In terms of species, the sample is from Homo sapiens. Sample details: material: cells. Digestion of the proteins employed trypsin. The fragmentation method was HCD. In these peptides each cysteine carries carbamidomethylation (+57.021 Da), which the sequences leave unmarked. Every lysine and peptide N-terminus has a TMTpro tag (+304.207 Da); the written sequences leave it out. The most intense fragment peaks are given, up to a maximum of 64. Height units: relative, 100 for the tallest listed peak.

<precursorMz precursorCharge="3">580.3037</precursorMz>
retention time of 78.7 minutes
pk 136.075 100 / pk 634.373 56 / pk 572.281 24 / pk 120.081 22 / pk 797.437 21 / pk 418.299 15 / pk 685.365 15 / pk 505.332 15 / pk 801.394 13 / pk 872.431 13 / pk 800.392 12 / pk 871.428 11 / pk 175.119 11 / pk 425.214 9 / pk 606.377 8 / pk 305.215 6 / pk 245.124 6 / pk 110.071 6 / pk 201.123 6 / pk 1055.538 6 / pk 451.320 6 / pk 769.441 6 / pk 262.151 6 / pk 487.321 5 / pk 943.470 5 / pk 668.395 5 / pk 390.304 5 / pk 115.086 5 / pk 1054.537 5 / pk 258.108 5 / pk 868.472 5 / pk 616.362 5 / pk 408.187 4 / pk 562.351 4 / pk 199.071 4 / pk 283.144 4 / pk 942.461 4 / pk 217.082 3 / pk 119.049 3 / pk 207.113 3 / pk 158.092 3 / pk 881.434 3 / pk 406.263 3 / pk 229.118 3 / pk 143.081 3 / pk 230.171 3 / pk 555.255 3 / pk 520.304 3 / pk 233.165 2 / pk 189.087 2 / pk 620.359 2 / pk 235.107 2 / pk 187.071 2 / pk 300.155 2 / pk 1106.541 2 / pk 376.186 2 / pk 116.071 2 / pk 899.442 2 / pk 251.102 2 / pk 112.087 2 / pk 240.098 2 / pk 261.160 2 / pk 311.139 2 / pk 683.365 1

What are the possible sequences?
ISEYAADIFYSR
Match confidence: confident
Not ruled out: none found

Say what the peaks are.
112.087: imm R-NH3, 115.086: internal AA-CO, 120.081: imm F, 136.075: imm Y, 143.081: internal AA, 158.092: y1-NH3, 175.119: y1, 187.071: internal AD, 189.087: internal SE-CO, 199.071: internal SE-H2O, 201.123: internal DI-CO, 207.113: internal YA-CO, 217.082: internal SE, 229.118: internal DI, 233.165: internal IF-CO, 235.107: internal YA, 245.124: y2-NH3, 251.102: internal YS, 258.108: internal AAD, 261.160: internal IF, 262.151: y2, 283.144: internal FY-CO, 300.155: internal ADI, 305.215: intact tag, 311.139: internal FY, 376.186: internal DIF, 390.304: a1, 408.187: y3-NH3, 418.299: b1, 425.214: y3, 487.321: b2-H2O, 505.332: b2, 555.255: y4-NH3, 572.281: y4, 606.377: a3, 616.362: b3-H2O, 634.373: b3, 685.365: y5, 769.441: a4, 797.437: b4, 800.392: y6, 868.472: b5, 871.428: y7, 942.461: y8, 1054.537: b7, 1055.538: b7 isotope